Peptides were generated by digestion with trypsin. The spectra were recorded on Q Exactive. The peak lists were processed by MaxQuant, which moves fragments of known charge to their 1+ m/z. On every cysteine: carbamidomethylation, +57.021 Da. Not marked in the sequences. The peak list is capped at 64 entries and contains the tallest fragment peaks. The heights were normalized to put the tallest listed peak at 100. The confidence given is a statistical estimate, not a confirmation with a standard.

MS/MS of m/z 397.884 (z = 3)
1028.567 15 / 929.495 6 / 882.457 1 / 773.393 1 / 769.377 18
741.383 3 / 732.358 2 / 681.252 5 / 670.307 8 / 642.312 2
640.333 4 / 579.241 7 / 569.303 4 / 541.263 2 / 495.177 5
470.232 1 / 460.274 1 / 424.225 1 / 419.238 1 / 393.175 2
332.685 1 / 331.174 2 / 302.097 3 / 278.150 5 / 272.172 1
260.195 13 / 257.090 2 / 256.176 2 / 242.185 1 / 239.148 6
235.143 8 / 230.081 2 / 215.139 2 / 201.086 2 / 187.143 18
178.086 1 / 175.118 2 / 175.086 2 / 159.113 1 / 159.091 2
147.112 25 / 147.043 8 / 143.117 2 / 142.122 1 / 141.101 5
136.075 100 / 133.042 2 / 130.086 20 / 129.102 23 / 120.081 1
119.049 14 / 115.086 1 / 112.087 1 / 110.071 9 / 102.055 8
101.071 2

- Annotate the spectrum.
  y1 at 147.112, y2 at 260.195, y4 at 460.274, y7 at 773.393, y8 at 929.495, y9 at 1028.567, b3 at 419.238, b6 at 732.358, y1-H2O at 129.102, y1-NH3 at 130.086, y2-H2O at 242.185, a2 at 235.143, int. EA at 201.086, int. VR at 256.176, int. RPSE at 470.232, Imm-E at 102.055, Imm-R-NH3 at 112.087, Imm-Y at 136.075

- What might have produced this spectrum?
  YVRPSEAEIK - 99%